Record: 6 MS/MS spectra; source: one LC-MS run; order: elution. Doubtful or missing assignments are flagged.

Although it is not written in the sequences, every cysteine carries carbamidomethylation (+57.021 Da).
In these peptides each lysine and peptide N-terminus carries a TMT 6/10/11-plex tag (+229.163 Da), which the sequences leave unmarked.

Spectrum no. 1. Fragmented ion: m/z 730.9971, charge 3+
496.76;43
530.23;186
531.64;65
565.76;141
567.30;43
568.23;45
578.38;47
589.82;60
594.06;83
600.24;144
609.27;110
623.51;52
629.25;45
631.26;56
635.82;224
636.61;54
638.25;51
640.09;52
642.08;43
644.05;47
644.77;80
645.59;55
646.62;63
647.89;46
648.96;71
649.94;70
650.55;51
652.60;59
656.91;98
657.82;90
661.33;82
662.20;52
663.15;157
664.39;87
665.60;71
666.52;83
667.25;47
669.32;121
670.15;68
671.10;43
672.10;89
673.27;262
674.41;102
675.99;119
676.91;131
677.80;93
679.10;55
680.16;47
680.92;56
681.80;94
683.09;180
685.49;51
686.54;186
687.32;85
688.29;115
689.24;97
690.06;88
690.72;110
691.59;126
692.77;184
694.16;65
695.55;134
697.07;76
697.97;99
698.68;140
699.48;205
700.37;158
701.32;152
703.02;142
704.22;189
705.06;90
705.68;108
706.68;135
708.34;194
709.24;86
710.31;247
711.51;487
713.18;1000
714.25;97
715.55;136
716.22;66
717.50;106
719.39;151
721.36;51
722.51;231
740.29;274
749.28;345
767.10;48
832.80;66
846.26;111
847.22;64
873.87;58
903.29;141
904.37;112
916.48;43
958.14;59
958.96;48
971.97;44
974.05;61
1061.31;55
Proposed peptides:
- AEHM[+15.9949]ETN[+0.9840]ASAGPSPSSDTR (confidence 90%)
Chemical formula: C84[13C]4H140N25[15N]O37S | Calculated monoisotopic mass: 2189.9698 Da | Measured neutral mass: 2189.969 Da
Fragment assignments:
567.30  b3
609.27  b9^2+
644.77  b10^2+
673.27  b11^2+
713.18  b12-H2O^2+ or b12-NH3^2+
749.28  y7
846.26  y8
847.22  y8 M+1
903.29  y9

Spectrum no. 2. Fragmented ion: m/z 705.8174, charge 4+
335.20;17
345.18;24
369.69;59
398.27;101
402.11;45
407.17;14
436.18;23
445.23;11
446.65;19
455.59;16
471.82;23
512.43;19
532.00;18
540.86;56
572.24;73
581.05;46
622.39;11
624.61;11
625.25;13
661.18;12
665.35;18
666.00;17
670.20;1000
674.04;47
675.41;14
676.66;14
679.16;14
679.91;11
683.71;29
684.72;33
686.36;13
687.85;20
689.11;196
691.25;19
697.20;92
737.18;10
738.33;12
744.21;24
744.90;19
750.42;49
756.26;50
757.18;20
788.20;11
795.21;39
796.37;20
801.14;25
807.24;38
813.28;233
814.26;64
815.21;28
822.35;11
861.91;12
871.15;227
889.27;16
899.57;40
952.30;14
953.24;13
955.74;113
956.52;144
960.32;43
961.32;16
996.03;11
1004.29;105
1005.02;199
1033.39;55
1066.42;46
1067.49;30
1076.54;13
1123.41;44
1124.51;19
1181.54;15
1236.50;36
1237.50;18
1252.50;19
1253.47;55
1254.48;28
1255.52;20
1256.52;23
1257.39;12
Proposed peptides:
- GDP[+15.9949]GPSGPP[+15.9949]GPP[+15.9949]GDDGERGDDGEVGPR (confidence 65%)
- GDP[+15.9949]GPSGPP[+15.9949]GP[+15.9949]PGDDGERGDDGEVGPR (confidence 5%)
Measured neutral mass: 2819.240 Da
Fragment assignments, assuming the first:
402.11  b2
572.24  b4
670.20  y20^3+
689.11  y21^3+
750.42  y23^3+
756.26  b6
757.18  b6 M+1
795.21  b7-H2O
796.37  b7-H2O M+1
813.28  b7
814.26  b7 M+1
871.15  y17^2+
899.57  y18^2+
955.74  y19^2+
960.32  b18^2+
1004.29  y20^2+
1123.41  b22-H2O^2+

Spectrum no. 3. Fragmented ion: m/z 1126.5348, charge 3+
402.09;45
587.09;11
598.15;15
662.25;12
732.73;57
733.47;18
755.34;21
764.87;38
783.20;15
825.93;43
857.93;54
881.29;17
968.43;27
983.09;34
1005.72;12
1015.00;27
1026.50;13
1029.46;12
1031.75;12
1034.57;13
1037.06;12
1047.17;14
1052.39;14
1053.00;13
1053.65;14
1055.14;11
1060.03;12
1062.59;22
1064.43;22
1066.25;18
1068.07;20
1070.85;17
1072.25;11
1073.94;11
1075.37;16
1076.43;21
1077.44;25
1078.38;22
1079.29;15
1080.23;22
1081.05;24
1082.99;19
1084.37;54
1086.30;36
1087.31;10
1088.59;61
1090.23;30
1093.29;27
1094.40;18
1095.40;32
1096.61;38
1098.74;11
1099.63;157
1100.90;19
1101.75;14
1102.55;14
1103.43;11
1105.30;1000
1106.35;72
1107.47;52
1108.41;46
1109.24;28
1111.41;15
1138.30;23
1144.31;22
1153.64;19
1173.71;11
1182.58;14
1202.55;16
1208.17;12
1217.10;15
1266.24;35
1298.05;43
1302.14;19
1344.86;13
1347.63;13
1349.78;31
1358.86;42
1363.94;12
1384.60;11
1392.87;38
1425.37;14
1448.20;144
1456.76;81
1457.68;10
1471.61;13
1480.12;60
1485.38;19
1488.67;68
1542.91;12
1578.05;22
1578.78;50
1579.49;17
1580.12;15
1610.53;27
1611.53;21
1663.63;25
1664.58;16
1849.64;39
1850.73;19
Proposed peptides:
- GDQGPVGQQGPVGQEGEP[+15.9949]GRP[+15.9949]GSP[+15.9949]GLP[+15.9949]GM[+15.9949]P[+15.9949]GR (confidence 70%)
Measured neutral mass: 3376.583 Da
Fragment assignments:
402.09  b2
764.87  y15^2+
857.93  y17^2+
968.43  b8
1015.00  y20^2+
1064.43  y21^2+
1088.59  b20^2+
1096.61  b9
1298.05  y26^2+
1488.67  y30^2+
1663.63  b15
1664.58  b15 M+1

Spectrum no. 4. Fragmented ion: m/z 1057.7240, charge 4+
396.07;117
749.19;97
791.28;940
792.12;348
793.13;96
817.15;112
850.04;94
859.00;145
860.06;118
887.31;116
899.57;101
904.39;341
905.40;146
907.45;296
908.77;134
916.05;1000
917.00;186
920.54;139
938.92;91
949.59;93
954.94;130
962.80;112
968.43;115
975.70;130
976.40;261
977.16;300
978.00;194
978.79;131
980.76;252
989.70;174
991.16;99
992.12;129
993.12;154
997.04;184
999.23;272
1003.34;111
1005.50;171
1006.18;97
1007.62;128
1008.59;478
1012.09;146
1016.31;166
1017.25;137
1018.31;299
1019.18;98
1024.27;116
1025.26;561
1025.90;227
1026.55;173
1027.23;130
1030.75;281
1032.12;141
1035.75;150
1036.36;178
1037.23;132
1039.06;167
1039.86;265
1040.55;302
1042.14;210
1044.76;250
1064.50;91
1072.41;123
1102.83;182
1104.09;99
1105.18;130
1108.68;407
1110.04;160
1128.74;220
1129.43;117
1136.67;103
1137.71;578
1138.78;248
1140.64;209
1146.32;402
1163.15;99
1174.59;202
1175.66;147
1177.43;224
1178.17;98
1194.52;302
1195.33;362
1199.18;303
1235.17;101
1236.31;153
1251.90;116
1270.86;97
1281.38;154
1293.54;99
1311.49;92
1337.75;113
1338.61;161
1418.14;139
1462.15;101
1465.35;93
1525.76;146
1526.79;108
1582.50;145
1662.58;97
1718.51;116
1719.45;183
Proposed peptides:
- VYDESIQLDHEGTNPCSVNN[+0.9840]GDCSQLCLPTSETTR selected as M+1 (confidence 60%)
- VYDESIQLDHEGTNPCSVN[+0.9840]NGDCSQLCLPTSETTR selected as M+1 (confidence 5%)
Measured neutral mass: 4226.867 Da (M+1 peak)
Fragment assignments, assuming the first:
791.28  y7
792.12  y7 M+1
859.00  b13^2+
887.31  y8-NH3
904.39  y8
905.40  y8 M+1
916.05  b14^2+
1027.23  y18^2+
1064.50  b7 or y9
1137.71  b18^2+
1177.43  y10 or b8
1194.52  b19^2+
1199.18  y21^2+
1251.90  b20^2+
1418.14  b23^2+
1525.76  y27^2+ or b25^2+
1582.50  y28^2+ or b26^2+

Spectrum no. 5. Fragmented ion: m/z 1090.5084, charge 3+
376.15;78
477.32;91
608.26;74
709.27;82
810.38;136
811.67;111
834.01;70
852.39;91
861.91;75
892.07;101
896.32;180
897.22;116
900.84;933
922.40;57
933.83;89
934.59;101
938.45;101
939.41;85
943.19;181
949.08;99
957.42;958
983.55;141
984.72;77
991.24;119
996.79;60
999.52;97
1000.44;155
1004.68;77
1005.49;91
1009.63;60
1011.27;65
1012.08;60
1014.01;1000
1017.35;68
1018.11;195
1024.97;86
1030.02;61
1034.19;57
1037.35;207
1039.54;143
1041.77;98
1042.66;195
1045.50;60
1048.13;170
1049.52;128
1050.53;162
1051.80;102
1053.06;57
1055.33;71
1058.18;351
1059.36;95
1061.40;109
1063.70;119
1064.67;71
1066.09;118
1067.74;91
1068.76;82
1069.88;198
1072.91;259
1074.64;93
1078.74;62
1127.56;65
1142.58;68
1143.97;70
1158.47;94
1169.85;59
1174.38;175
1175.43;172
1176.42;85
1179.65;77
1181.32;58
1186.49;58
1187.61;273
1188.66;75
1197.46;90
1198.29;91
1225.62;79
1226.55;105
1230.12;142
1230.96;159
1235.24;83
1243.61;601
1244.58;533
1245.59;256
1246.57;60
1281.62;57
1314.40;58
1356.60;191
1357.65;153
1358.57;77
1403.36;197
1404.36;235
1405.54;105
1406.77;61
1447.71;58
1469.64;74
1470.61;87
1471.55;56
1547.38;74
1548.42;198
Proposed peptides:
- VECYDYDN[+0.9840]DGSHDLIGTFQTTMTK (confidence 70%)
Measured neutral mass: 3268.503 Da
Fragment assignments:
376.15  y1
477.32  y2
608.26  y3
709.27  y4
810.38  y5
852.39  y13-H2O^2+
896.32  b5
897.22  b5 M+1
900.84  b13^2+
933.83  y15^2+
938.45  y6
957.42  b14^2+
991.24  y16^2+
1014.01  b15^2+
1039.54  y17-H2O^2+
1042.66  b16^2+
1174.38  b7
1186.49  y8
1187.61  y19^2+
1225.62  y9-H2O
1226.55  y9-NH3
1230.96  b19^2+
1243.61  y9
1244.58  y9 M+1
1356.60  y10
1357.65  y10 M+1
1404.36  b9
1405.54  b9 M+1
1447.71  b23^2+
1469.64  y11
1548.42  b11

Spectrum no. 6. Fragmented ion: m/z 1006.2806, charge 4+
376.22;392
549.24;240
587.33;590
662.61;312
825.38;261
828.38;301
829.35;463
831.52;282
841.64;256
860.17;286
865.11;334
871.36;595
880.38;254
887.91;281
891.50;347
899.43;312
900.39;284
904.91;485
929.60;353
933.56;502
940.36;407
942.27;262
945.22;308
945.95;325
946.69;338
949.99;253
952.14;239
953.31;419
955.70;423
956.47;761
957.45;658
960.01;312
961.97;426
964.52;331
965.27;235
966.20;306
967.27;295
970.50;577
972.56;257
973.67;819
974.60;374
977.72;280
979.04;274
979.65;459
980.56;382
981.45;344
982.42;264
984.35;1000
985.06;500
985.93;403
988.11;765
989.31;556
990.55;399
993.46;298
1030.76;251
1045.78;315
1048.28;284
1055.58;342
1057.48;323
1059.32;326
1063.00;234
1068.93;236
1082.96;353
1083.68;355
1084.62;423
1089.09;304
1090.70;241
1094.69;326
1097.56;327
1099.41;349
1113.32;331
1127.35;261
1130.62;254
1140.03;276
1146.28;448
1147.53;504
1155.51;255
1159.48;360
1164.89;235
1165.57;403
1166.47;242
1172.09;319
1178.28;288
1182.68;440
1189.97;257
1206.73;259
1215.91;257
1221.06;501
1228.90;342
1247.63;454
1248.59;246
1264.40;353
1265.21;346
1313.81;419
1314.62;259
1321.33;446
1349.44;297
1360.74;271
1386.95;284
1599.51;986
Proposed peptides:
- LDIGQDLIQVAVAQYADTVRPEFYFN[+0.9840]THPNK (confidence 95%)
Chemical formula: C178[13C]8H283N43[15N]2O54 | Calculated monoisotopic mass: 4021.0991 Da | Measured neutral mass: 4021.093 Da
Fragment assignments:
376.22  y1
549.24  b8^2+
587.33  y3
825.38  y5
871.36  b6
940.36  y6
964.52  b16^2+
984.35  b7
1048.28  y15^2+
1083.68  y16^2+
1097.56  b8
1165.57  y17^2+
1178.28  b29^3+
1228.90  y18^2+
1264.40  y19^2+
1349.44  y21^2+
1386.95  b23^2+
1599.51  b26^2+

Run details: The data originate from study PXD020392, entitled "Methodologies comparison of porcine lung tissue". Taxonomy: Sus scrofa domesticus. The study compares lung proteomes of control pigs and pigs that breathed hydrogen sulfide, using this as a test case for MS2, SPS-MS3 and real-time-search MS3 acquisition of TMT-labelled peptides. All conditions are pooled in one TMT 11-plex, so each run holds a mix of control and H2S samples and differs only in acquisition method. The protease used was trypsin. Fragmentation was carried out by CID, with Orbitrap Fusion Lumos as the instrument. MS2 resolution: low (0.5 m/z tolerance).